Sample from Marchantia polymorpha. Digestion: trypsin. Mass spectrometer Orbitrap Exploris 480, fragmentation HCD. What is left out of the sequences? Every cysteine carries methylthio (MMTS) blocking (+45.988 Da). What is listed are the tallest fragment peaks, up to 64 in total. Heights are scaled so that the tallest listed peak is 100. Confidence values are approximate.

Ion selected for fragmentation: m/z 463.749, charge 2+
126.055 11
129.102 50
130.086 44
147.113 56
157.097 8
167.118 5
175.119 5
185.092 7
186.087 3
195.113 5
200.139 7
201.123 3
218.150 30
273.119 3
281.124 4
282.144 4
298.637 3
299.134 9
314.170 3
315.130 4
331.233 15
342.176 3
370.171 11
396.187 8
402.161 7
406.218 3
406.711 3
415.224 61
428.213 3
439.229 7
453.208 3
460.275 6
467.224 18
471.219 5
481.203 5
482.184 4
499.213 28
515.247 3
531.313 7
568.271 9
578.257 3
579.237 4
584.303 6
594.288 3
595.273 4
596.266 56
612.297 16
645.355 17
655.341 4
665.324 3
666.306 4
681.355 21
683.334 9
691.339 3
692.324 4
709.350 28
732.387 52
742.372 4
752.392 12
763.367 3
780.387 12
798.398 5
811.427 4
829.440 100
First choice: PPSNAELAK
Estimated probability: 99%
Alternatives: none found
Mods: none
Molecular formula: C40H67N11O14
Calculated mass: 925.4869 Da
Bonds covered: 8 of 8
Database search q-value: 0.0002
Organism: Marchantia polymorpha
Neutral mass: 925.483 Da
Residues the ladder does not order: none
Identified fragments:
126.055 11 ?
129.102 50 y1-H2O
130.086 44 y1-NH3
147.113 56 y1
157.097 8 int(PS-CO)
167.118 5 a2
175.119 5 ?
185.092 7 int(PS)
186.087 3 int(NA)
195.113 5 b2
200.139 7 y2-H2O
201.123 3 y2-NH3
218.150 30 y2
273.119 3 int(SNA)
281.124 4 int(PSN-H2O)
282.144 4 b3
298.637 3 ?
299.134 9 int(PSN)
314.170 3 int(AEL)
315.130 4 int(NAE)
331.233 15 y3
342.176 3 ?
370.171 11 int(PSNA)
396.187 8 b4
402.161 7 int(SNAE)
406.218 3 y8-H2O^2+
406.711 3 y8-NH3^2+
415.224 61 y8^2+
428.213 3 int(NAEL)
439.229 7 a5
453.208 3 ?
460.275 6 y4
467.224 18 b5
471.219 5 ?
481.203 5 ?
482.184 4 ?
499.213 28 int(PSNAE)
515.247 3 ?
531.313 7 y5
568.271 9 a6
578.257 3 b6-H2O
579.237 4 b6-NH3
584.303 6 ?
594.288 3 ?
595.273 4 ?
596.266 56 b6
612.297 16 int(PSNAEL)
645.355 17 y6
655.341 4 ?
665.324 3 ?
666.306 4 ?
681.355 21 a7
683.334 9 ?
691.339 3 b7-H2O
692.324 4 b7-NH3
709.350 28 b7
732.387 52 y7
742.372 4 ?
752.392 12 a8
763.367 3 b8-NH3
780.387 12 b8
798.398 5 ?
811.427 4 y8-H2O
829.440 100 y8